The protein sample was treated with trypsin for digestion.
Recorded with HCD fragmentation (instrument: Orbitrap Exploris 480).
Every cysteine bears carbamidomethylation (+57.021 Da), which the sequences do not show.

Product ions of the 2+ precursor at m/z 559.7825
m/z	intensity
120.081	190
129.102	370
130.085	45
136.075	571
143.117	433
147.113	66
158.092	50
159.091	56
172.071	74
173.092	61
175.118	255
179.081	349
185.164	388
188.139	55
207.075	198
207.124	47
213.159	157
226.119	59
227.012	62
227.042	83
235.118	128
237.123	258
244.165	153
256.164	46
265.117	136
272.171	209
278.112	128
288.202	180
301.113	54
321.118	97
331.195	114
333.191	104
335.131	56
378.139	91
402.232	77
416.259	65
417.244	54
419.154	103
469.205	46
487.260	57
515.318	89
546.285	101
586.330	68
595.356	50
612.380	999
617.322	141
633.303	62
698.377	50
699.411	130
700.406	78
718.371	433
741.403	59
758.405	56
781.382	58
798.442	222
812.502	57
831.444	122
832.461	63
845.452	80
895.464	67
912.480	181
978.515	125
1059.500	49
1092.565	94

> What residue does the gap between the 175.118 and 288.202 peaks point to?
For a gap of 113.084, the match is leucine or isoleucine (L/I), with residue mass 113.084.

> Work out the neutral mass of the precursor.
1117.550 Da. Working: subtract the proton mass 1.00728 from the m/z, then multiply by 2.

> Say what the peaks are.
136.075 is imm Y, 158.092 is y1-NH3, 175.118 is y1, 179.081 is a1, 207.075 is b1, 288.202 is y2, 301.113 is int. NGE, 321.118 is b2, 378.139 is b3, 416.259 is y3, 595.356 is y5-NH3, 612.380 is y5, 798.442 is y7, 895.464 is y8-NH3, 912.480 is y8

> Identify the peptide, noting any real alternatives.
(+43.01)-YNGEPVQIR [fairly confident]